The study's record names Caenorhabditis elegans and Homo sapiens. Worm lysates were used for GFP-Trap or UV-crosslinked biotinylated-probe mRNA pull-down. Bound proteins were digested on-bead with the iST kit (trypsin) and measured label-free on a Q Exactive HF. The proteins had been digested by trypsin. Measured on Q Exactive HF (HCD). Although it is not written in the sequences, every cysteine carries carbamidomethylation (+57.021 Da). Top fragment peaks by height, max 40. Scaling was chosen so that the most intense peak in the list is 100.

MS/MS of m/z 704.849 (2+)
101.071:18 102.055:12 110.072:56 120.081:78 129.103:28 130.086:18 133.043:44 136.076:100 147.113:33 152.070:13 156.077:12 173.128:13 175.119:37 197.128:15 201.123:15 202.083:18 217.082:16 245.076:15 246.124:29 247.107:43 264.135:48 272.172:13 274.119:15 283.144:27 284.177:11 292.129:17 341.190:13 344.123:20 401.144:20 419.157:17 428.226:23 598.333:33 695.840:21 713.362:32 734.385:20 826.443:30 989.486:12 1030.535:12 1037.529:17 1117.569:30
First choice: QYSGFLDGLSGHK, near certain, 99%
Calculated monoisotopic mass: 1407.6783 Da
Share of listed intensity explained: 63%
Precursor neutral mass: 1407.683 Da
Labelled peaks:
101.071 18 a1
102.055 12 n/a
110.072 56 immonium H
120.081 78 immonium F
129.103 28 y1-H2O
130.086 18 y1-NH3
133.043 44 n/a
136.076 100 immonium Y
147.113 33 y1
152.070 13 n/a
156.077 12 n/a
173.128 13 internal-LS-CO
175.119 37 n/a
197.128 15 n/a
201.123 15 internal-LS
202.083 18 n/a
217.082 16 n/a
245.076 15 n/a
246.124 29 n/a
247.107 43 n/a
264.135 48 a2
272.172 13 n/a
274.119 15 b2-H2O
283.144 27 n/a
284.177 11 y2
292.129 17 b2
341.190 13 y3
344.123 20 n/a
401.144 20 n/a
419.157 17 b4-NH3
428.226 23 y4
598.333 33 y6
695.840 21 parent-H2O 2+
713.362 32 y7
734.385 20 n/a
826.443 30 y8
989.486 12 n/a
1030.535 12 y10
1037.529 17 n/a
1117.569 30 y11